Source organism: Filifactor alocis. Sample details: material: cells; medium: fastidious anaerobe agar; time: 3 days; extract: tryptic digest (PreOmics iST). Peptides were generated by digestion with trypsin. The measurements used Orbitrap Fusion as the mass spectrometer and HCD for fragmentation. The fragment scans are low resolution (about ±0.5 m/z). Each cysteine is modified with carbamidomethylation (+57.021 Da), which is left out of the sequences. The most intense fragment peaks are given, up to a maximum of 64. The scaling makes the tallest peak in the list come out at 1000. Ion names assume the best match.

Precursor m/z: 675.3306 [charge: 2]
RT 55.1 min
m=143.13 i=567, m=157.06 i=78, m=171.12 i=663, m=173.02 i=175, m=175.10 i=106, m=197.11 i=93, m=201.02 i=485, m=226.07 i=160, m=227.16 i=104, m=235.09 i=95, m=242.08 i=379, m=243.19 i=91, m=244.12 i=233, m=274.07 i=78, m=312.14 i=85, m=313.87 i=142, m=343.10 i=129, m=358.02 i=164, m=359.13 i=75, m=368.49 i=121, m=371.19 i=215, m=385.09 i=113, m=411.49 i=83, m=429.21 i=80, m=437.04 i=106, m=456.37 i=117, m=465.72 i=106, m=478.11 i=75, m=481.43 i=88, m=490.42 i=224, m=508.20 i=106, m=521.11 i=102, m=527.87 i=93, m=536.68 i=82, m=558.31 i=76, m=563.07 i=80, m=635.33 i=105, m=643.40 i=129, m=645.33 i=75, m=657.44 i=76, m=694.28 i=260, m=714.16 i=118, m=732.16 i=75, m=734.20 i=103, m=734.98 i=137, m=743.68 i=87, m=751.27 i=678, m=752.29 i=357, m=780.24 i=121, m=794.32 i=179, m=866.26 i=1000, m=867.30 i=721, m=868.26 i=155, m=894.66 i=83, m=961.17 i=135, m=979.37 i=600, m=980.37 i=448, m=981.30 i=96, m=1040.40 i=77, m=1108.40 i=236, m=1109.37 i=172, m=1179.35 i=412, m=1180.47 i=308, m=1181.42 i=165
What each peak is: 175.10 (y1 +R) | 274.07 (y2 +V) | 437.04 (y3 +Y) | 694.28 (y5 +PC) | 751.27 (y6 +G) | 866.26 (y7 +D) | 979.37 (y8 +L) | 490.42 (y8^2) | 1108.40 (y9 +E) | 1179.35 (y10 +A) | 171.12 (b2 +AV) | 242.08 (b3 +A) | 371.19 (b4 +E) | 157.06 (y1-18) | 734.20 (y6-17) | 143.13 (a2) | 343.10 (a4) | 752.29 (y6+i) | 980.37 (y8+i) | 1109.37 (y9+i) | 1180.47 (y10+i)
Interpretation: AVAELDGPCYVR
Posterior probability: 99%
Lower-ranked matches: none in contention
Modified residues: only the fixed ones
Elemental formula: C58H92N16O19S
Intensity explained: 55%
Neutral mass: 1348.647 Da